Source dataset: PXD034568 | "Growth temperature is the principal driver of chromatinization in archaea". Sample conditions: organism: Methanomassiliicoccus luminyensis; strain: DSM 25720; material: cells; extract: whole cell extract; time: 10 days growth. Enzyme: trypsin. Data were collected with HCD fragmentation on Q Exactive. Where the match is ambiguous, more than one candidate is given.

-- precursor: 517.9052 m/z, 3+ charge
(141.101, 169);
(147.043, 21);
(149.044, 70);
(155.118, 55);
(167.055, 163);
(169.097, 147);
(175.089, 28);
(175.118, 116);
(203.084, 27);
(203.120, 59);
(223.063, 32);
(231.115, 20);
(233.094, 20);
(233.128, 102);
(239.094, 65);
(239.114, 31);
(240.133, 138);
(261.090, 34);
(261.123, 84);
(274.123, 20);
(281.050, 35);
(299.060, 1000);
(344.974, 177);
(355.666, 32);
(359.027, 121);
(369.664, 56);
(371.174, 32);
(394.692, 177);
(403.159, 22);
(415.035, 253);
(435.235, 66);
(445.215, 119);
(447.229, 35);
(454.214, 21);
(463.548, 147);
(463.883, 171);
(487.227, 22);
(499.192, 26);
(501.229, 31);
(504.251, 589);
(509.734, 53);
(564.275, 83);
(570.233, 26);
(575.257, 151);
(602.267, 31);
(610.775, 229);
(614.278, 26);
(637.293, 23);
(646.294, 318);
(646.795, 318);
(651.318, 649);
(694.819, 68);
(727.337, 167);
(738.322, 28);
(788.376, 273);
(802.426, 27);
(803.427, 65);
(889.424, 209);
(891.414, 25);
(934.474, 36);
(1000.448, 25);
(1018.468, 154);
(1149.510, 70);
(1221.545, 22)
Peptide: YPAAMETHFGGSQR
Reliability: 99%
Other candidates: none
Formula: C67H98N20O21S; Calculated monoisotopic mass: 1550.6936 Da; Error: +0.1 ppm; Explained intensity: 64%; Measured neutral mass: 1550.694 Da; Residues the ladder does not order: G11-Q13
Assigned peaks:
- y1 +R, 175.118
- y4 +GSQ, 447.229
- y5 +G, 504.251
- y6 +F, 651.318
- y7 +H, 788.376
- y7++, 394.692
- y8 +T, 889.424
- y8++, 445.215
- y9 +E, 1018.468
- y9++, 509.734
- y10 +M, 1149.510
- y10++, 575.257
- y11++ +A, 610.775
- y12++ +A, 646.294
- y13++ +P, 694.819
- y13+++, 463.548
- b2 +YP, 261.123
- y5-NH3, 487.227
- y9-H2O, 1000.448
- y9-NH3++, 501.229
- y11-NH3++, 602.267
- y12-H2O++, 637.293
- a2, 233.128
- internal PA-CO, 141.101
- internal PA, 169.097
- internal AM-CO, 175.089
- internal AM, 203.084
- internal ME-CO, 233.094
- internal TH, 239.114
- internal PAA, 240.133
- internal ME, 261.090
- internal AAM, 274.123
- internal PAAM, 371.174
- internal METH, 499.192
- y13+++ isotope, 463.883
- y12++ isotope, 646.795